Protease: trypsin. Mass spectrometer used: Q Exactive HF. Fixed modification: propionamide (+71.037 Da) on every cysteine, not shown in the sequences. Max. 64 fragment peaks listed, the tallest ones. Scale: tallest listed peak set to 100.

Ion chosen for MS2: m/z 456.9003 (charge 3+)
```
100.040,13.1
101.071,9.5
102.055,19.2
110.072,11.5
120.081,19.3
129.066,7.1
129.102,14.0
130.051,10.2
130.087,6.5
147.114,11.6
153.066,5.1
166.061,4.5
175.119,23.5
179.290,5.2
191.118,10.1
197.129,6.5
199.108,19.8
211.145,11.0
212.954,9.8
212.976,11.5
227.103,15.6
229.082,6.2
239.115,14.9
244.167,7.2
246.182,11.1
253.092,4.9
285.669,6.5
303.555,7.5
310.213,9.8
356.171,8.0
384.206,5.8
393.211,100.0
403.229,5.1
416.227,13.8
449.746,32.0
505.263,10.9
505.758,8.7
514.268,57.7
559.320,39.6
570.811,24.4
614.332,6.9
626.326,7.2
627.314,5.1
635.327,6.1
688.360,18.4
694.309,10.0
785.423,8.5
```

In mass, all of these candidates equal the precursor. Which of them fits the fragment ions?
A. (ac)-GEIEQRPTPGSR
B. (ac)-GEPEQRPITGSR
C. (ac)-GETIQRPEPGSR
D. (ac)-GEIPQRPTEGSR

Answer A: (ac)-GEIEQRPTPGSR. Per candidate, the matched b and y ions number 9 for A, 5 for B, 6 for C and 6 for D.

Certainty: 99%
Peak labels: 100.040: b1, 101.071: Q immonium, 102.055: E immonium, 175.119: y1, 229.082: b2, 416.227: y4, 449.746: y8²⁺, 505.263: y9-H2O²⁺, 505.758: y9-NH3²⁺, 514.268: y9²⁺, 570.811: y10²⁺, 614.332: y6, 626.326: y11-H2O²⁺, 635.327: y11²⁺